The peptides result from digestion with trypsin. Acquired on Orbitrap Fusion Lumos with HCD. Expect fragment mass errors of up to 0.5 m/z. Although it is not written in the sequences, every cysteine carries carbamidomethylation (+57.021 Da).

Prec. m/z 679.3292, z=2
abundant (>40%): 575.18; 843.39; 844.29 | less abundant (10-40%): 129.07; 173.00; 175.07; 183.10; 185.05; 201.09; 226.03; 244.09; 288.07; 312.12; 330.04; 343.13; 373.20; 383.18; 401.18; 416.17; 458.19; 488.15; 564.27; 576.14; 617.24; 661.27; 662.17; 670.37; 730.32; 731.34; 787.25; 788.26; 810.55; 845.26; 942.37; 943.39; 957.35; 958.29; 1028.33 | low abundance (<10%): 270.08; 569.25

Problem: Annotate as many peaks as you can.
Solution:
y5: 575.18
y7 +PD: 787.25
y8 +G: 844.29
y9 +L: 957.35
y10 +A: 1028.33
b2 +LS: 201.09
b3 +E: 330.04
b4 +A: 401.18
y1-H2O: 129.07
b2-H2O: 183.10
b3-H2O: 312.12
b4-H2O: 383.18
a2: 173.00
precursor-H2O++: 670.37
y5 M+1: 576.14
y7 M+1: 788.26
y8 M+1: 845.26
y9 M+1: 958.29

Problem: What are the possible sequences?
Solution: LSEALGPDPSDEK
Conf.: 0.98

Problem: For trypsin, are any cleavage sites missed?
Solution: No site was missed.

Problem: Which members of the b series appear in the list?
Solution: b2, b3 and b4.

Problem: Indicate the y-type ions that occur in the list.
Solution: y5, y7, y8, y9 and y10.

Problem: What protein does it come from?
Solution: Citrate synthase (A0A913X6D9), residues 323 to 335.